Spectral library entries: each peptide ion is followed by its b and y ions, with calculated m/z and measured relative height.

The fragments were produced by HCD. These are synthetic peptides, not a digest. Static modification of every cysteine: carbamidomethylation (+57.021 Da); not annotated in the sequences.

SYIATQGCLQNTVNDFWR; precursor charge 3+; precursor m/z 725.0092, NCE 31
175.119 69 y1
251.103 100 b2
361.198 11 y2
364.187 43 b3
369.172 3 y5(2+)
435.224 11 b4
508.267 19 y3
536.271 4 b5
590.281 1 y9(2+)
623.294 23 y4
646.823 6 y10(2+)
664.330 1 b6
721.352 10 b7
737.337 66 y5
755.349 3 y12(2+)
836.405 44 y6
881.382 5 b8
937.453 25 y7
994.466 3 b9
1051.496 43 y8
1179.554 30 y9
1292.638 5 y10
1452.669 7 y11

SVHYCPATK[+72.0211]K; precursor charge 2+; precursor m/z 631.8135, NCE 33
147.113 25 y1
187.108 5 b2
324.167 100 b3
347.229 43 y2
448.277 25 y3
487.230 25 b4
519.314 7 y4
558.761 6 b9(2+)
616.366 94 y5

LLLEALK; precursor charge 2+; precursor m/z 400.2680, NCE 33
147.113 44 y1
227.175 32 b2
260.197 44 y2
331.234 50 y3
460.277 20 y4
573.361 100 y5
686.445 25 y6

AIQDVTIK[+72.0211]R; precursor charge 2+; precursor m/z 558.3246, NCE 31
175.119 100 y1
185.128 53 b2
295.187 17 y4(2+)
375.235 40 y2
428.214 37 b4
466.264 20 y7(2+)
471.269 1 b8(2+)
488.319 61 y3
527.282 13 b5
589.367 72 y4
628.330 5 b6
688.435 52 y5
803.462 67 y6
931.521 67 y7
1044.605 1 y8

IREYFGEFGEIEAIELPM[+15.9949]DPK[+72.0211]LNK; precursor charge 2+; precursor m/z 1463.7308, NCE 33
147.113 8 y1
261.156 16 y2
374.240 18 y3
574.356 10 y4
671.409 100 y5
1030.524 27 y8
1341.647 13 b11
1783.854 24 b15
1896.938 23 b16

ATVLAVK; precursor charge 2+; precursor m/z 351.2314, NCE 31
147.113 38 y1
173.092 1 b2
272.160 47 b3
315.713 9 y6(2+)
317.218 34 y3
385.245 8 b4
430.302 100 y4
456.282 5 b5
555.350 2 b6
630.419 31 y6

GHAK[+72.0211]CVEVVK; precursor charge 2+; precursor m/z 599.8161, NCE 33
147.113 62 y1
195.088 100 b2
246.181 31 y2
266.125 25 b3
345.250 15 y3
466.241 90 b4
474.292 7 y4
573.361 5 y5

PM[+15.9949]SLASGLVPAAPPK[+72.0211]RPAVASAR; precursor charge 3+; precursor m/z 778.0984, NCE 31
175.119 100 y1
245.095 75 b2
246.156 4 y2
252.150 4 y5(2+)
332.127 23 b3
445.212 10 b4
514.304 2 y9(2+)
516.249 9 b5
603.281 15 b6
611.357 4 y11(2+)
671.383 2 y7
730.920 41 y14(2+)
773.386 4 b8
780.454 38 y15(2+)
865.507 37 y17(2+)
909.023 53 y18(2+)
944.542 46 y19(2+)
969.507 2 b10
1001.084 27 y20(2+)
1044.600 84 y21(2+)
1363.781 4 y13

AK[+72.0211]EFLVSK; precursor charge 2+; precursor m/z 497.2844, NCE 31
147.113 100 y1
234.145 87 y2
272.160 98 b2
297.186 2 y5(2+)
333.213 34 y3
401.203 14 b3
424.232 9 b7(2+)
446.297 12 y4
461.766 36 y7(2+)
548.271 6 b4
593.366 52 y5
722.408 90 y6
760.424 3 b6
922.524 19 y7

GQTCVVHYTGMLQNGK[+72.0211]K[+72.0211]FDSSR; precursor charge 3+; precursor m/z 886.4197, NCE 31
175.119 92 y1
186.087 52 b2
262.151 58 y2
287.135 26 b3
349.183 48 y3
406.201 13 y6(2+)
464.210 42 y4
506.259 17 y7(2+)
523.740 12 b9(2+)
611.278 71 y5
617.771 16 b11(2+)
712.362 10 y11(2+)
782.361 5 b7
811.394 100 y6
938.449 3 y15(2+)
1011.511 21 y7
1023.990 3 b17(2+)
1046.472 10 b9
1068.532 49 y8
1182.575 25 y9
1186.062 6 y19(2+)

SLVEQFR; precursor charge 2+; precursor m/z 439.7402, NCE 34
175.119 100 y1
201.123 7 b2
300.192 4 b3
322.187 10 y2
450.246 19 y3
579.289 29 y4